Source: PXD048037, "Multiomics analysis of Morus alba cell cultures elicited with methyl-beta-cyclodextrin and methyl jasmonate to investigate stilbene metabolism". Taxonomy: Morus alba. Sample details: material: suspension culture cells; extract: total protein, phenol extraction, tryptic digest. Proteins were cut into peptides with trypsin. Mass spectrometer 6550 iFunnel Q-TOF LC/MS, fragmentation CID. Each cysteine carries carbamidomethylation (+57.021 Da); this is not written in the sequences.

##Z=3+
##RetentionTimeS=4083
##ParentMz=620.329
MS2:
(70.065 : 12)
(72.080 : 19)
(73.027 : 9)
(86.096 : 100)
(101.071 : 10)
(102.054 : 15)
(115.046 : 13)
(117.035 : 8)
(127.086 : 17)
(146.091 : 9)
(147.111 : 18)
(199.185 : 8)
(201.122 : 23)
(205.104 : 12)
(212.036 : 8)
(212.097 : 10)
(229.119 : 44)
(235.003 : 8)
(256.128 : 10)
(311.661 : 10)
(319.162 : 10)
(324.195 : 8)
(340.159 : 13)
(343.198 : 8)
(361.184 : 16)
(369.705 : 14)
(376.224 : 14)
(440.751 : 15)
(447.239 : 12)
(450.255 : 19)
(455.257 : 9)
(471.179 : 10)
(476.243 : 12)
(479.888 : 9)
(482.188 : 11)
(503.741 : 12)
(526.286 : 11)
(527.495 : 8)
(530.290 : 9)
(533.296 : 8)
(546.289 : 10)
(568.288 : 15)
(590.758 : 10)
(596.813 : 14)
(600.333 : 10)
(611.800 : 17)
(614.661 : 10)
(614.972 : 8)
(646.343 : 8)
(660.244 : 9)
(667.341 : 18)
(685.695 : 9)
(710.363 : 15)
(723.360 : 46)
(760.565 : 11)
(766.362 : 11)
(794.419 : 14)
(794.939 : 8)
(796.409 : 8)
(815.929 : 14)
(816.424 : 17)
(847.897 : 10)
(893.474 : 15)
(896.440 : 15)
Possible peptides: {"IDPNQVQK[+43.0058]GLAEFTQK": "40%"}
Observed mass: 1857.965 Da
Fragment matches: imm P 70.07, imm V 72.08, imm L/I 86.10, imm Q 101.07, imm E 102.05, y1 147.11, a2 201.12, b2 229.12, int PNQ 340.16, y3 376.22, y8++ 447.24, b9-NH3++ 503.74, y10++ 596.81, p-NH3+++ 614.66, y11++ 646.34, b6 667.34, y6 723.36, y14++ 815.93, y14++ M+1 816.42, y8 893.47